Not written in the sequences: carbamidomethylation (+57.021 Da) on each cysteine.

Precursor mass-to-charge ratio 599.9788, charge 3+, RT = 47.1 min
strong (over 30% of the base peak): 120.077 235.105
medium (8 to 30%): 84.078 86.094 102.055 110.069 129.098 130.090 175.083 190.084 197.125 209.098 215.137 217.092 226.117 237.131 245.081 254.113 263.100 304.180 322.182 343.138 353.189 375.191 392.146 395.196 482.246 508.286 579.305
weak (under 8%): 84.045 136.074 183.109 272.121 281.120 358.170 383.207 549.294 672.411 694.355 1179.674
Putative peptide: DFELNPSSVHALINNK (fairly confident)
Mods: none
Formula: C79H124N22O26
Precursor mass error: +4.9 ppm
Matched intensity: 39%
Backbone bonds with an ion: 4 of 15
Measured neutral mass: 1796.915 Da
Marked peaks: imm E-H2O 84.05; imm L/I 86.09; imm E 102.06; imm H 110.07; a2 235.11; b2 263.10; y3-NH3 358.17; y3 375.19; b3 392.15; y6 672.41

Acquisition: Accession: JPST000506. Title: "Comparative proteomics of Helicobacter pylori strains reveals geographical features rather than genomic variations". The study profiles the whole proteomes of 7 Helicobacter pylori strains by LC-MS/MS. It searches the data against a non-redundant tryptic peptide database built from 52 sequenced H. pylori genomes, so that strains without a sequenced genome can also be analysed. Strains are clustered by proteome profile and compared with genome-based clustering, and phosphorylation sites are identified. Conditions of this sample: organism: Helicobacter pylori. Peptides were produced with trypsin as the protease.